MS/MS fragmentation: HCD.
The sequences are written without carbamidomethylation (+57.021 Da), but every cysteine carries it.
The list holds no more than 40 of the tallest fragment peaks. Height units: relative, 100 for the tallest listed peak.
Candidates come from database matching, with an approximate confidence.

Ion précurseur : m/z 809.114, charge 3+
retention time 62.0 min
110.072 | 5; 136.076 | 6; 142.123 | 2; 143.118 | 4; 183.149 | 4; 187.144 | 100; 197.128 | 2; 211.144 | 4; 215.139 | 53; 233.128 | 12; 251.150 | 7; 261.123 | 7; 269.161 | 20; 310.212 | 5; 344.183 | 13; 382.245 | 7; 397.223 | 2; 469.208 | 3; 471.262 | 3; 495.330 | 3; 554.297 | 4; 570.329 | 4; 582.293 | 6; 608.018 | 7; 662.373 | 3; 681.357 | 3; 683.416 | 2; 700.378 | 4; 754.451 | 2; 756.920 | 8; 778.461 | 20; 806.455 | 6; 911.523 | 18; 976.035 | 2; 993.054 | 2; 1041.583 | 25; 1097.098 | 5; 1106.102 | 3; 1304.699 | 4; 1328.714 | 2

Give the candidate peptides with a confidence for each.
#1 TLEPYPLVIAGEHNIPWLLHL	99%

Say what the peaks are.
110.072: immonium H, 136.076: immonium Y, 183.149: internal-PL-CO, 187.144: a2, 197.128: b2-H2O, 211.144: internal-PL, 215.139: b2, 233.128: internal-PY-CO, 251.150: y2-H2O, 261.123: internal-PY, 269.161: y2, 310.212: internal-PLV, 344.183: b3, 382.245: y3, 397.223: internal-IPW, 471.262: internal-PYPL, 495.330: y4, 570.329: internal-PYPLV, 683.416: internal-PYPLVI, 700.378: y12^2, 756.920: y13^2, 778.461: y6, 806.455: y14^2, 911.523: y16^2, 993.054: y17^2, 1041.583: y18^2, 1097.098: y19-H2O^2, 1106.102: y19^2, 1328.714: y11

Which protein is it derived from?
Gamma-glutamylaminecyclotransferase (GGACT, Q9BVM4), residues 36 to 56.

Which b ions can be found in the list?
b2 and b3.

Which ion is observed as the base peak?
m/z 187.144 is assigned as a2, that is, the first 2 residues (TL), charge 1+, minus CO.

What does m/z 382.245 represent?
The ion at m/z 382.245 is y3, corresponding to the last 3 residues (LHL), charge 1+.